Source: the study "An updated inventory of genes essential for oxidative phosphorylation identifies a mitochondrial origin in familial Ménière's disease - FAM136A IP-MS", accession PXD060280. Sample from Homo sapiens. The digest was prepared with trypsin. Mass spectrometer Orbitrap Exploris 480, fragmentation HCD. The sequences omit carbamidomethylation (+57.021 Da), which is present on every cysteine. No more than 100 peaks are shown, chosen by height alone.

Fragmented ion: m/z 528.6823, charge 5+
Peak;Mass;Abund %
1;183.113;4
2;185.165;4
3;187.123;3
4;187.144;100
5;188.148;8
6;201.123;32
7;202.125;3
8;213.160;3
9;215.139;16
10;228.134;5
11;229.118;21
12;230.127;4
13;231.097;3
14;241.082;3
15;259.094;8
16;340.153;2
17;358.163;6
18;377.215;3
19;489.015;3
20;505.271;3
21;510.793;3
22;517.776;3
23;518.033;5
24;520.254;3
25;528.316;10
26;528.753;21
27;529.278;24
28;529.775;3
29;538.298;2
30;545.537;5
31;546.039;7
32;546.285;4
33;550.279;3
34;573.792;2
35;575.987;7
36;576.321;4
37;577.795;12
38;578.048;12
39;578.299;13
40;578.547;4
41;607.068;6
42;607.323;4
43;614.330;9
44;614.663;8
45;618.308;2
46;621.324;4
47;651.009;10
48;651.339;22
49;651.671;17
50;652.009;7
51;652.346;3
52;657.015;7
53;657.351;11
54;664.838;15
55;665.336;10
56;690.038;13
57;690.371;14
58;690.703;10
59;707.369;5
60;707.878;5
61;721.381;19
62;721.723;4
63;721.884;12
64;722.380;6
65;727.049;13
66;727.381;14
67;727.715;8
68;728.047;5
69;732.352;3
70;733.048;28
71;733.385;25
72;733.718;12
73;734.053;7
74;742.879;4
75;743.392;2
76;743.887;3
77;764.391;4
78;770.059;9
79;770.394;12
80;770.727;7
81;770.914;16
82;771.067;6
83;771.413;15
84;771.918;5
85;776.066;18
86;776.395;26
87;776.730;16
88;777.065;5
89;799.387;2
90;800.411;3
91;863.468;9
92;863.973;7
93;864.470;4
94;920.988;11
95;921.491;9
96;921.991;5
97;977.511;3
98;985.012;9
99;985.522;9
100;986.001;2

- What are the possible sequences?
  TIVEEVQDGKVISSREQVHQTTR (high)

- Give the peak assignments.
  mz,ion
377.215,y3
505.271,y4
621.324,y10^2+
664.838,y11^2+
721.381,y12^2+
770.914,y13^2+
863.468,y15^2+
575.987,y15^3+
920.988,y16^2+
614.330,y16^3+
985.012,y17^2+
657.015,y17^3+
690.038,y18^3+
733.048,y19^3+
776.066,y20^3+
215.139,b2
550.279,b10^2+
743.392,b14^2+
187.144,a2
183.113,int IS-H2O
185.165,int IV-CO
201.123,int IS
213.160,int IV
228.134,int VQ
229.118,int VE
231.097,int EE-CO
241.082,int EE-H2O
259.094,int EE
340.153,int VEE-H2O
358.163,int VEE
188.148,a2 isotope
202.125,int IS isotope
576.321,y15^3+ isotope
614.663,y16^3+ isotope
657.351,y17^3+ isotope
665.336,y11^2+ isotope
690.371,y18^3+ isotope
690.703,y18^3+ 2nd isotope
721.884,y12^2+ isotope
722.380,y12^2+ 2nd isotope
733.385,y19^3+ isotope
733.718,y19^3+ 2nd isotope
734.053,y19^3+ 3rd isotope
771.413,y13^2+ isotope
771.918,y13^2+ 2nd isotope
776.395,y20^3+ isotope
776.730,y20^3+ 2nd isotope
777.065,y20^3+ 3rd isotope
863.973,y15^2+ isotope
864.470,y15^2+ 2nd isotope
921.491,y16^2+ isotope
921.991,y16^2+ 2nd isotope
985.522,y17^2+ isotope

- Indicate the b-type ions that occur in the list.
  b2, b10 and b14.

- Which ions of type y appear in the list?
  y3, y4, y10, y11, y12, y13, y15, y16, y17, y18, y19 and y20.

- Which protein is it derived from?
  Keratin, type I cytoskeletal 17 (KRT17, Q04695), residues 410 to 432.

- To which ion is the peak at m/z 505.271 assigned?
  The ion at m/z 505.271 is y4, corresponding to the last 4 residues (QTTR), charge 1+.